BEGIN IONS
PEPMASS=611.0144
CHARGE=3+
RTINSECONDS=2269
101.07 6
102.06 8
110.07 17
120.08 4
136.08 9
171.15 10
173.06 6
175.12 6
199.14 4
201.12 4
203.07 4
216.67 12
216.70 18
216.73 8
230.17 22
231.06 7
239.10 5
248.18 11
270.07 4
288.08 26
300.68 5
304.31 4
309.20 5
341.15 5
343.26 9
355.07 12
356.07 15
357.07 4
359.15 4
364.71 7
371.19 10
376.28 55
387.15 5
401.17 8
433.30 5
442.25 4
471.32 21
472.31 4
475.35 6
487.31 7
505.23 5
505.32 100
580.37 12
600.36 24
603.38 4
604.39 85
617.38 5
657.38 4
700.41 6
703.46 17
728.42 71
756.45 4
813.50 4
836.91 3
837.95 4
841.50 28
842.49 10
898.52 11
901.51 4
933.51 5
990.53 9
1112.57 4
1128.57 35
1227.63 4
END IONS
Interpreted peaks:
immonium Q 101.07
immonium E 102.06
internal-VV-CO 171.15
internal-GN(deam) 173.06
internal-VV 199.14
internal-N(deam)D-CO 203.07
intact tag 230.17
internal-N(deam)D 231.06
internal-GN(deam)D 288.08
b1 343.26
internal-EQL 371.19
y1 376.28
internal-GN(deam)DV 387.15
internal-LGN(deam)D 401.17
b2 471.32
y2-H2O 487.31
y2 505.32
b3 600.36
y3 604.39
y4 703.46
b4 728.42
a5 813.50
b5 841.50
b6 898.52
y6 933.51
y7 990.53
b8 1128.57
b9 1227.63
Candidate peptides: {"(tmt)-LQEQLGN(deam)DVVEK(tmt)": 0.95}
Monoisotopic mass: 1830.0140 Da; Precursor error: +4.0 ppm; Bonds covered: 10 of 11; Source protein: Phosphomannomutase (Pmm2, B5DF46); Neutral mass: 1830.021 Da

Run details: Sample from Rattus norvegicus. Sample conditions: material: adenohypophysis; multiplexed conditions: negative control and GnRH (gonadorelin) treated. Peptides were generated by digestion with trypsin. Run on Q Exactive HF, fragmented with HCD.